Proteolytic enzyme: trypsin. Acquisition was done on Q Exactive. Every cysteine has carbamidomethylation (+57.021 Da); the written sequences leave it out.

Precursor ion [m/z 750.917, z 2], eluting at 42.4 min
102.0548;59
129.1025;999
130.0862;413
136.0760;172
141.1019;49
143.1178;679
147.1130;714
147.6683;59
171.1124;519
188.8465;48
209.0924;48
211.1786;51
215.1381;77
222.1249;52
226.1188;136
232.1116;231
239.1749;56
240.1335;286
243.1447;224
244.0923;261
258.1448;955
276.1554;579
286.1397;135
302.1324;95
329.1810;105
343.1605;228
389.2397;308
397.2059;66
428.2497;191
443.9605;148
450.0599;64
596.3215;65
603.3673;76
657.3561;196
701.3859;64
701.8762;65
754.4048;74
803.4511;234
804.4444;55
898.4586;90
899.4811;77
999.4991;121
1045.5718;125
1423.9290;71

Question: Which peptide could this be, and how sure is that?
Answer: VADGINKAETLIEK
How sure: 99%

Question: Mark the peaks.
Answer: 129.1025 is y1-18 | 258.1448 is a3 | 147.1130 is y1 | 143.1178 is a2 | 276.1554 is y2 | 171.1124 is b2 | 130.0862 is y1-17 | 389.2397 is y3 | 244.0923 is int(ADG) | 803.4511 is y7 | 343.1605 is b4 | 243.1447 is int(NK) | 657.3561 is y12-17^2 | 286.1397 is b3 | 1045.5718 is y9 | 999.4991 is b10 | 329.1810 is int(KAE) | 302.1324 is int(AET) | 898.4586 is b9 | 215.1381 is int(TL) | 603.3673 is y5 | 701.3859 is y13^2 | 102.0548 is Imm-E